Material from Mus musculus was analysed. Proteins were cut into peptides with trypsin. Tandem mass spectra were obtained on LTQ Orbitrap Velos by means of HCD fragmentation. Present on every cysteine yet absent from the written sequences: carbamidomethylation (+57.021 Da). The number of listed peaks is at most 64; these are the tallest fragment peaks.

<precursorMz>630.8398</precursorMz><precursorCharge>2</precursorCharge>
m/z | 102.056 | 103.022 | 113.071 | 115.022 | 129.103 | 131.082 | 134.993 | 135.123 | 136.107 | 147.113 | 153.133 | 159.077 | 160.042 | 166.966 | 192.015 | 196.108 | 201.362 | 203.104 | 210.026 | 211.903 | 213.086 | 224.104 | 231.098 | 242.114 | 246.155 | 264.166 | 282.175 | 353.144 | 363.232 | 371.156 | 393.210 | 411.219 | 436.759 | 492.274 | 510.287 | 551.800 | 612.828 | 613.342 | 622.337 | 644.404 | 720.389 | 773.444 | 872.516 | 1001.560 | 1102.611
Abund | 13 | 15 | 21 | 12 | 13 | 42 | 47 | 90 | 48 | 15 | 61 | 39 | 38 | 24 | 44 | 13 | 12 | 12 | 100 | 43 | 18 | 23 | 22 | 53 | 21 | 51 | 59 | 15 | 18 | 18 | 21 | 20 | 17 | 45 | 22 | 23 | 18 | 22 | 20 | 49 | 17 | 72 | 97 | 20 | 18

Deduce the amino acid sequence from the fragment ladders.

From precursor m/z 630.8398 and charge 2+, the neutral mass comes to 1259.665 Da.

We read the y series from the C-terminus, starting from water plus a proton (19.018):
y1 153.133: +134.115 = K(+6.02)
y2 282.175: +129.042 = E
y3 411.219: +129.044 = E
y4 510.287: +99.068 = V
y5 644.404: +134.117 = K(+6.02)
y6 773.444: +129.040 = E
y7 872.516: +99.072 = V
y8 1001.560: +129.044 = E
y9 1102.611: +101.051 = T
Mass difference, last y ion to MH+: 158.06 = perhaps A + S, or G + T (order unknown)

The steps fix [gap 158.06]TEVEK(+6.02)VEEK(+6.02), where a mass stands for residues that they leave open.

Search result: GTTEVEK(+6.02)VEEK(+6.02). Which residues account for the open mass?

- GT: calculated 158.069, observed 158.06
Its calculated mass is 1259.665 Da, and the precursor gives 1259.665.

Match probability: 99%
Fragment annotation:
102.056  imm. E
131.082  a2
135.123  y1-H2O
136.107  y1-NH3
153.133  y1
159.077  b2
203.104  int(TT)
213.086  int(TE-H2O)
231.098  int(TE)
242.114  b3-H2O
264.166  y2-H2O
282.175  y2
363.232  int(VEK(+6.02))
371.156  b4-H2O
393.210  y3-H2O
411.219  y3
436.759  y7^2+
492.274  y4-H2O
510.287  y4
551.800  y9^2+
644.404  y5
773.444  y6
872.516  y7
1001.560  y8
1102.611  y9